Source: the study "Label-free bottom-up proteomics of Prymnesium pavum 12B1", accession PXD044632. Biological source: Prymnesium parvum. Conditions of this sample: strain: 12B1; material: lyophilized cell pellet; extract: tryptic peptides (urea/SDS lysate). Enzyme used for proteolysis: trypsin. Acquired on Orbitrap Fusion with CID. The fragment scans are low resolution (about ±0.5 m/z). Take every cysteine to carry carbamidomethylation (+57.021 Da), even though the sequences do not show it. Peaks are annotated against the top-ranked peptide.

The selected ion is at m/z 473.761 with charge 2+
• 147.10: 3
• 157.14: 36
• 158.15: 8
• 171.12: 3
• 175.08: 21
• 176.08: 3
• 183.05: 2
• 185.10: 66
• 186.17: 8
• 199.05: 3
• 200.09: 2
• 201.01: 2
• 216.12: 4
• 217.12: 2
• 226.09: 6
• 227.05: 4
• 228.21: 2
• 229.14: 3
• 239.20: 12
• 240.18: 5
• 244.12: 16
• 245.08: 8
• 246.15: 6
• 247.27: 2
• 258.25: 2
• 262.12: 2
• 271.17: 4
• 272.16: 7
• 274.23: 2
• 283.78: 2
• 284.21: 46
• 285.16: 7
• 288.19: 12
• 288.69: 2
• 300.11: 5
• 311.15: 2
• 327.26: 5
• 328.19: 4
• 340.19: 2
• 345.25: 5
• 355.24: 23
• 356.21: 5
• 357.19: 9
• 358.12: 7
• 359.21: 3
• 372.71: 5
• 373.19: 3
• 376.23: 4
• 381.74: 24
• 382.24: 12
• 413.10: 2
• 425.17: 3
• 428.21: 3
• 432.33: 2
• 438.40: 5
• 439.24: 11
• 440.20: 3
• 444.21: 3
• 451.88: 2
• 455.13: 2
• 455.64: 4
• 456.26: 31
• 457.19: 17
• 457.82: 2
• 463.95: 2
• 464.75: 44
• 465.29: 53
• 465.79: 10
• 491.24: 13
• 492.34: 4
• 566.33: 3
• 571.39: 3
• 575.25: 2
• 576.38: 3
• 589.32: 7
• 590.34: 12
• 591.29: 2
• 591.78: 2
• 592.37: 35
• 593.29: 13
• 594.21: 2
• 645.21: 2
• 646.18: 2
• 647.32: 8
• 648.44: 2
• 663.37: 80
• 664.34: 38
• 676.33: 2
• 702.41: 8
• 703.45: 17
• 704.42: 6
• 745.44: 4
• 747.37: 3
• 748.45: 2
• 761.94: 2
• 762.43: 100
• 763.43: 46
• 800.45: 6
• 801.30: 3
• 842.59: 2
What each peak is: 147.10 is y1 | 376.23 is y3 | 491.24 is y4 | 592.37 is y5 | 663.37 is y6 | 762.43 is y7 | 381.74 is y7++ | 185.10 is b2 | 284.21 is b3 | 355.24 is b4 | 456.26 is b5 | 571.39 is b6 | 800.45 is b8 | 157.14 is a2 | 327.26 is a4 | 464.75 is parent-H2O++ | 356.21 is b4 13C | 492.34 is y4 13C | 593.29 is y5 13C | 664.34 is y6 13C | 763.43 is y7 13C | 801.30 is b8 13C
Plausible peptides:
1. ALVATDTQK 99%
Mods: none; Calculated mass: 945.5131 Da; Intensity explained: 59%; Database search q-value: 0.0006; Species: Prymnesium parvum; Order taken from the database: A1-L2, T7-Q8